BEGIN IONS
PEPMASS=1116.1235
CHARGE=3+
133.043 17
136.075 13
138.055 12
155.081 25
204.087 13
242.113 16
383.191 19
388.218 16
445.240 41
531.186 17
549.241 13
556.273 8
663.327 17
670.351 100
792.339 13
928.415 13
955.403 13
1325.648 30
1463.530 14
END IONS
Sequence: GYRGDGWYC[Carbamidomethyl]EC[Carbamidomethyl]SPGSC[Carbamidomethyl]EPGLDC[Carbamidomethyl]LPQGPSGK [90%]
Modified residues: carbamidomethylation on C9, carbamidomethylation on C11, carbamidomethylation on C16 and carbamidomethylation on C22
Explained intensity: 90%
Precursor neutral mass: 3345.349 Da
Order not fixed by the main ion series: G1-D5, G6-W7, C9-S12, P13-E17, P18-L23, P24-Q25, P27-K30
Peaks accounted for:
m/z 133.043: Imm-C(cam)
m/z 136.075: Imm-Y
m/z 155.081: int. PG
m/z 242.113: int. SPG
m/z 383.191: int. PGLD
m/z 388.218: y4
m/z 445.240: y5
m/z 531.186: int. PGSC[Carbamidomethyl]E
m/z 549.241: b5
m/z 556.273: y6-17
m/z 663.327: y13(2+)
m/z 670.351: y7
m/z 792.339: b7
m/z 928.415: y18(2+)
m/z 955.403: b8
m/z 1325.648: y13

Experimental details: In terms of species, the sample is from Rattus norvegicus. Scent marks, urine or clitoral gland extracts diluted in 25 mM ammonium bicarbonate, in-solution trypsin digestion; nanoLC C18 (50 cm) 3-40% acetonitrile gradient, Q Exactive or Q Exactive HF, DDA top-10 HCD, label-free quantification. Conditions of this sample: method: nanoLC-MS/MS, data-dependent acquisition, label-free. Protease for the digest: trypsin.